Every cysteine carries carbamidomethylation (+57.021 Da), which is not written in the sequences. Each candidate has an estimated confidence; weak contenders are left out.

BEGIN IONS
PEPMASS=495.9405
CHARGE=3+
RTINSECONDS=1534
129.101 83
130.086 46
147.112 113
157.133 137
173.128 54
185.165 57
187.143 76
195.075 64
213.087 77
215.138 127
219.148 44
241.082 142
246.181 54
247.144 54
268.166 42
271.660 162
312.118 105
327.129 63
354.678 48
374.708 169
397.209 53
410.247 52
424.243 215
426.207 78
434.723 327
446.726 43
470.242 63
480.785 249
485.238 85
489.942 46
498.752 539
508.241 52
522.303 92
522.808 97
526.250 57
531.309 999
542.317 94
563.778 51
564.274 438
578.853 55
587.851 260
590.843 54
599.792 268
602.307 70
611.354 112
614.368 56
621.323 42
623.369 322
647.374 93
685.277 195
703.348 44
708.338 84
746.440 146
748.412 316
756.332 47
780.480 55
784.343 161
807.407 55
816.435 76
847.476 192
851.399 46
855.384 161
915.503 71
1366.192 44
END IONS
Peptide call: (pyro)-QEALTLVHDHLVK (0.99)
PTMs: cyclisation to pyroglutamate on the N-terminus
Elemental formula: C67H108N18O20
Matched intensity: 54%
Backbone bonds with an ion: 10 of 12
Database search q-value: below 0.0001
Protein: Putative ABC transporter-binding protein (FEAC_27220, A0A0D8FQH5)
Position in protein: 191-203
Species: Ferrimicrobium acidiphilum
Measured neutral mass: 1484.800 Da
Explained peaks:
129.10 → y1-H2O
130.09 → y1-NH3
147.11 → y1
187.14 → internal LT-CO
213.09 → a2
215.14 → internal LT
241.08 → b2
246.18 → y2
312.12 → b3
374.71 → y6++
424.24 → y7++
480.79 → y8++
489.94 → parent-H2O+++
508.24 → b5-H2O
522.30 → y9-H2O++
522.81 → y9-H2O++ iso1
526.25 → b5
531.31 → y9++
564.27 → b10++
587.85 → y10++
611.35 → y5
614.37 → y11-H2O++
621.32 → b6-H2O
623.37 → y11++
748.41 → y6
847.48 → y7

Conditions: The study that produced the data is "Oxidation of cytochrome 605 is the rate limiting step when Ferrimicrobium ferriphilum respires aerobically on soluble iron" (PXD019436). Species: Ferrimicrobium acidiphilum DSM 19497. The digest was prepared with trypsin. The fragmentation method was HCD, and the measurements were made on Orbitrap Fusion.